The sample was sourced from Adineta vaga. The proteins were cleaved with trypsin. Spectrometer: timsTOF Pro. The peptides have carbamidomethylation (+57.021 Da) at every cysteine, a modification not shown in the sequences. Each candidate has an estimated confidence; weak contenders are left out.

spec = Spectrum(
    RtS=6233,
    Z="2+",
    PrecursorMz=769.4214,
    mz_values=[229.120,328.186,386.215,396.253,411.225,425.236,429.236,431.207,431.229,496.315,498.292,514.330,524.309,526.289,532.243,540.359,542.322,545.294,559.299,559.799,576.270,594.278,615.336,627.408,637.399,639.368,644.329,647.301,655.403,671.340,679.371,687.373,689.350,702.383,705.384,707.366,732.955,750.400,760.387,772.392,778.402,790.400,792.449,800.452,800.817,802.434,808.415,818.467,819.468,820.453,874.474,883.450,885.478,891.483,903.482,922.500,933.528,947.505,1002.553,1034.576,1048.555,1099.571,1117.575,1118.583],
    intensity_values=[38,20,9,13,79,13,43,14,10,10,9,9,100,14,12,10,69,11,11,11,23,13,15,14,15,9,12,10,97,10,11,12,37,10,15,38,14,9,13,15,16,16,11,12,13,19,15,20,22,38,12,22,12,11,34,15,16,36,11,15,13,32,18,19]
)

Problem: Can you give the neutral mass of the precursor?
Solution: Mass (neutral) 1536.828 Da, computed as (m/z − 1.00728) × 2.

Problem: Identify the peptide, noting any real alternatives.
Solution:
  DLVTLLYETSLLAS, confident

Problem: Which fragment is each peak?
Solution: y8 = 883.450, b2 = 229.120, b3 = 328.186, b4 = 429.236, b5 = 542.322, b6 = 655.403, b7 = 818.467, b8 = 947.505, b9 = 1048.555, b4-H2O = 411.225, b5-H2O = 524.309, b6-H2O = 637.399, b7-H2O = 800.452, b10-H2O = 1117.575, a6 = 627.408, b10-H2O iso1 = 1118.583

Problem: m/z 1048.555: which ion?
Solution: The peak at m/z 1048.555 belongs to b9, i.e. the first 9 residues (DLVTLLYET), charge 1+.

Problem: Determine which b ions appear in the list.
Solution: b2, b3, b4, b5, b6, b7, b8 and b9.

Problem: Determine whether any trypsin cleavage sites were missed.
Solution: Count: 0.